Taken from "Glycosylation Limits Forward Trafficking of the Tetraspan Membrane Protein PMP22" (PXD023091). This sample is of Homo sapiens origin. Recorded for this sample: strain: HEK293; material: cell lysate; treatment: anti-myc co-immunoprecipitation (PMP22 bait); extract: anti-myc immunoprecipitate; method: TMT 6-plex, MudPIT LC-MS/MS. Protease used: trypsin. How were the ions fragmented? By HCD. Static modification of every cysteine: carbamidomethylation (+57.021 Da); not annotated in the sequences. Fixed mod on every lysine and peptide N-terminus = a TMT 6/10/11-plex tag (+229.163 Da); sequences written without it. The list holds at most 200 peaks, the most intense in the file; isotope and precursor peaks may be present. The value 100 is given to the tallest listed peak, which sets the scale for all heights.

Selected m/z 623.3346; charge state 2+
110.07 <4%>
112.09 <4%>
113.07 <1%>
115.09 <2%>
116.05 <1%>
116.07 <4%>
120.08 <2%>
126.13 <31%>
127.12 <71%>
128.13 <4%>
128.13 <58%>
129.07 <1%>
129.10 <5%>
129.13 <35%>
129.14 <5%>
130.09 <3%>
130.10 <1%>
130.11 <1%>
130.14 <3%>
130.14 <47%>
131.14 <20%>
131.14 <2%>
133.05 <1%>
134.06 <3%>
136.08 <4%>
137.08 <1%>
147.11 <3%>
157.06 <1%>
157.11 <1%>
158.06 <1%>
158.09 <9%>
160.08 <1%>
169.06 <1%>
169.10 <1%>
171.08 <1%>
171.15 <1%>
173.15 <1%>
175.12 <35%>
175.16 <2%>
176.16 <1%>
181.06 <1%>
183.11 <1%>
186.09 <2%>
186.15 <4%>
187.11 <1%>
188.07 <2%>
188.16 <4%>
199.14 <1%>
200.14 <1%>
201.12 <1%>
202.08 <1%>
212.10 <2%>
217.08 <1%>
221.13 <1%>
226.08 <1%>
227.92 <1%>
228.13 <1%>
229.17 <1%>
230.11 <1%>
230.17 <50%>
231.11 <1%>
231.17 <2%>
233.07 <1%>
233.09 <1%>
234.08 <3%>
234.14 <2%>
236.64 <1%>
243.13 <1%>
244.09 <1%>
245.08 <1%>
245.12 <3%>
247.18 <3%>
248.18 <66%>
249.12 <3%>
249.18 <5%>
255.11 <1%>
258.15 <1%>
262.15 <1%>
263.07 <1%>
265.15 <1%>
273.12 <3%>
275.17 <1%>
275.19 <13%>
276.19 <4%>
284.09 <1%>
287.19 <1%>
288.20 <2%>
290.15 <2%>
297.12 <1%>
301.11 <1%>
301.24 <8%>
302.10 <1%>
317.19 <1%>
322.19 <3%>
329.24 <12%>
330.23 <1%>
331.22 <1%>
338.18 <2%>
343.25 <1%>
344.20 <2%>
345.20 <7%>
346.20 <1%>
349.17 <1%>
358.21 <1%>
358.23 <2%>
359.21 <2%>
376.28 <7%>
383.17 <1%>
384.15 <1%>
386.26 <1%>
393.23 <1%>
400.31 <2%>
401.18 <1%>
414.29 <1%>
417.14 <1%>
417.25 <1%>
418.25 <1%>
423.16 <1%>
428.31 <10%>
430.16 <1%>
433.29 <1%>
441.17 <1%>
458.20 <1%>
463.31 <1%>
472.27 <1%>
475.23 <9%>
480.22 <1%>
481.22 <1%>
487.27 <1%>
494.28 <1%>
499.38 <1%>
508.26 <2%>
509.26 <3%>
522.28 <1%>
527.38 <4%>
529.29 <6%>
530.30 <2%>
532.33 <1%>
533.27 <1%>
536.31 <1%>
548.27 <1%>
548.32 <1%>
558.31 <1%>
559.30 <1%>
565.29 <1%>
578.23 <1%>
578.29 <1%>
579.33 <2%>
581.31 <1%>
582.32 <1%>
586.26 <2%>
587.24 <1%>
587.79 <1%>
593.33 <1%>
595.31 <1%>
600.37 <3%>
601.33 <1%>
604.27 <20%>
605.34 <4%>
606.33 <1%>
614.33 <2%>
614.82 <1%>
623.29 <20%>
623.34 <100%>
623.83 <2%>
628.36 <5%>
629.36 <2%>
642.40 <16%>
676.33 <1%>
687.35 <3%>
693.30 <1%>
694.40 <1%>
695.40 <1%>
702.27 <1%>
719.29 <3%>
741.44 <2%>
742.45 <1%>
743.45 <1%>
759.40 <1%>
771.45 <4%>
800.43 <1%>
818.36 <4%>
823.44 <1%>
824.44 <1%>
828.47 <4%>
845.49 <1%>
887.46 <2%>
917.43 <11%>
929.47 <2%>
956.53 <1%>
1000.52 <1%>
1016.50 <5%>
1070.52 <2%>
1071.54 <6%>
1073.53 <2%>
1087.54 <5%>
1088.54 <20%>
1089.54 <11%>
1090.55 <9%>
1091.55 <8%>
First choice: VVVDEGQDR [0.99]
PTMs: only the fixed ones | Molecular formula: C49[13C]4H89N14[15N]O19 | Calculated monoisotopic mass: 1244.6564 Da | Precursor mass error: -1.4 ppm | Explained intensity: 60% | Bond coverage: 8 of 8 | Organism: Homo sapiens
Ion assignments:
m/z 623.34: parent++
m/z 127.12: reporter ion
m/z 128.13: reporter ion
m/z 230.17: intact tag
m/z 130.14: reporter ion
m/z 129.13: reporter ion
m/z 175.12: y1
m/z 126.13: reporter ion
m/z 604.27: y5
m/z 131.14: reporter ion
m/z 642.40: b4
m/z 329.24: b1
m/z 917.43: y8
m/z 428.31: b2
m/z 158.09: y1-NH3
m/z 475.23: y4
m/z 301.24: a1
m/z 129.14: reporter ion
m/z 771.45: b5
m/z 818.36: y7
m/z 112.09: imm. R-NH3
m/z 527.38: b3
m/z 828.47: b6
m/z 128.13: reporter ion
m/z 719.29: y6
m/z 273.12: y2-NH3
m/z 130.14: reporter ion
m/z 614.33: parent-H2O++
m/z 231.17: intact tag M+1
m/z 586.26: y5-H2O
m/z 131.14: reporter ion
m/z 400.31: a2
m/z 290.15: y2
m/z 458.20: y4-NH3
m/z 401.18: y3-NH3
m/z 302.10: int DEG
m/z 743.45: a5
m/z 499.38: a3
m/z 430.16: int DEGQ
m/z 157.11: y1-H2O
m/z 702.27: y6-NH3
m/z 614.82: parent-NH3++
m/z 587.24: y5-NH3
m/z 956.53: b7
m/z 301.11: int GQD
m/z 284.09: int DEG-H2O